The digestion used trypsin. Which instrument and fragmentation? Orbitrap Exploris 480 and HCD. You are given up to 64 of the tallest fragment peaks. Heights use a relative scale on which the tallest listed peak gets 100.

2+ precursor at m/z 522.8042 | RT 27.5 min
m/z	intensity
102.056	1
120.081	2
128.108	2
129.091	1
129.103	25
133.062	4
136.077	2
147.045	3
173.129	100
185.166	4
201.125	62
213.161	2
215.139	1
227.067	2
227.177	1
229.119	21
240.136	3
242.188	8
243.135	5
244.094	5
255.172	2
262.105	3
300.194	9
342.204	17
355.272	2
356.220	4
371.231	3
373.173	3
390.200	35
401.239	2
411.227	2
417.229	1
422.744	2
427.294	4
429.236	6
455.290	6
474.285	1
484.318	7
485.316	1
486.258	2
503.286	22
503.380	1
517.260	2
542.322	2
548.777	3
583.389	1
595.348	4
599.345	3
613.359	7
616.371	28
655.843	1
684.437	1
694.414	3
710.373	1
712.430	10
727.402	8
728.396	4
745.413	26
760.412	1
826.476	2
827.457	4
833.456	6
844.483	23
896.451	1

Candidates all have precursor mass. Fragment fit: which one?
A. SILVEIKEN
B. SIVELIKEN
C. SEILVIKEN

Choice B, SIVELIKEN. Count the b and y ions that match: 8 for A, 12 for B and 5 for C.

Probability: 99%
Labelled peaks: 173.129 -> a2+, 201.125 -> b2+, 390.200 -> y3+, 616.371 -> y5+, 745.413 -> y6+, 844.483 -> y7+, 503.286 -> y4+, 229.119 -> int(VE), 342.204 -> int(IVE), 300.194 -> b3+, 242.188 -> int(IK), 727.402 -> y6-H2O+, 484.318 -> int(ELIK), 429.236 -> b4+, 455.290 -> int(IVEL), 243.135 -> int(EL), 244.094 -> y2-H2O+, 185.166 -> int(IV-CO), 827.457 -> y7-NH3+, 356.220 -> int(ELI), 133.062 -> y1+, 373.173 -> y3-NH3+, 599.345 -> y5-NH3+, 371.231 -> int(IKE), 262.105 -> y2+, 542.322 -> b5+, 355.272 -> int(LIK), 411.227 -> b4-H2O+, 826.476 -> y7-H2O+, 213.161 -> int(IV), 422.744 -> y7++, 486.258 -> y4-NH3+, 401.239 -> a4+, 215.139 -> int(EL-CO), 102.056 -> imm. E, 227.177 -> int(LI)